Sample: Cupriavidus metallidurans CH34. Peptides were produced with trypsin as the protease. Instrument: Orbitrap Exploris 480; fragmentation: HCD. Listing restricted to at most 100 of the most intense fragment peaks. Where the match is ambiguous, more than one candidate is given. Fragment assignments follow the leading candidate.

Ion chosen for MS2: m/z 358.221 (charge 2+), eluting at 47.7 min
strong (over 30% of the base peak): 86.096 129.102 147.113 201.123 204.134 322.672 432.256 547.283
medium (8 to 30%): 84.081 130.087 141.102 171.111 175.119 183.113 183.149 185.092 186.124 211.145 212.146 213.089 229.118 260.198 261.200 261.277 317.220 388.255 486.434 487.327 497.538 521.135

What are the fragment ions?
84.081 = immonium K-NH3, 86.096 = immonium L/I, 129.102 = y(1)-H2O, 130.087 = y(1)-NH3, 147.113 = y(1), 171.111 = internal VA, 186.124 = y(2)-H2O, 201.123 = a(2), 204.134 = y(2), 229.118 = b(2), 317.220 = y(3), 388.255 = y(4), 487.327 = y(5)

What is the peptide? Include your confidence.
{"DLVALGK": "99%"}

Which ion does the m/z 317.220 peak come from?
m/z 317.220 is y(3): the last 3 residues (LGK), charge 1+.

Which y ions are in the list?
y1, y2, y3, y4 and y5.

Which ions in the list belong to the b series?
b2.